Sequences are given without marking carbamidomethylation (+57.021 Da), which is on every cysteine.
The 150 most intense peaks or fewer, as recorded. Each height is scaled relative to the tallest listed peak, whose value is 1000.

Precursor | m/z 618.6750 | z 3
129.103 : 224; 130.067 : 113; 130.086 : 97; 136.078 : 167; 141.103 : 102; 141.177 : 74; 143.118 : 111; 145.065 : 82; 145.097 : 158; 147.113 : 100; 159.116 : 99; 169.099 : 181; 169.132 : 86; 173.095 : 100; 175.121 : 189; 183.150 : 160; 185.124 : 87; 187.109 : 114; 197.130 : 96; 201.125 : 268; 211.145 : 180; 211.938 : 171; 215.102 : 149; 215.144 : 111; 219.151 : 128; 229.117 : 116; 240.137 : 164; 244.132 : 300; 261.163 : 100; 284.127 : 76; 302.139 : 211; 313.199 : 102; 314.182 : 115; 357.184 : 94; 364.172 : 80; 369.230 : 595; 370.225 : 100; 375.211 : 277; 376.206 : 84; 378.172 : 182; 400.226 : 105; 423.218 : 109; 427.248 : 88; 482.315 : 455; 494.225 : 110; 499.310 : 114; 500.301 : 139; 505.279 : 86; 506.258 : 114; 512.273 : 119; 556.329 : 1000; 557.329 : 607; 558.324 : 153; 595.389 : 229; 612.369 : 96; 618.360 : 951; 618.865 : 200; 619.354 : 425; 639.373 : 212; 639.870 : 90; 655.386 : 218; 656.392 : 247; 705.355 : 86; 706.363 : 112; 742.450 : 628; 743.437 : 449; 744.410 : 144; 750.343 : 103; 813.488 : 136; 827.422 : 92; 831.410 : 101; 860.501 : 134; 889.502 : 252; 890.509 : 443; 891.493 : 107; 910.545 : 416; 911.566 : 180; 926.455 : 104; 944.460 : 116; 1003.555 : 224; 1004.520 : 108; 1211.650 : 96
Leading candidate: VDSMPLTEAPAFILPPR [very strong, 99%]
Molecular formula: C85H136N20O24S; Monoisotopic mass: 1852.9757 Da; Mass error: +14.8 ppm; Taxon: Homo sapiens
Peak annotations:
mz,ion
175.121,y1
187.109,a2
215.102,b2
284.127,b3-H2O
302.139,b3
369.230,y3
482.315,y4
512.273,int(PLTEA)
595.389,y5
742.450,y6
813.488,y7
910.545,y8

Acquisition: The sample derives from Homo sapiens. Conditions of this sample: strain: HK-2; material: cells. The proteins were cleaved with trypsin. Run on Q Exactive, fragmented with HCD.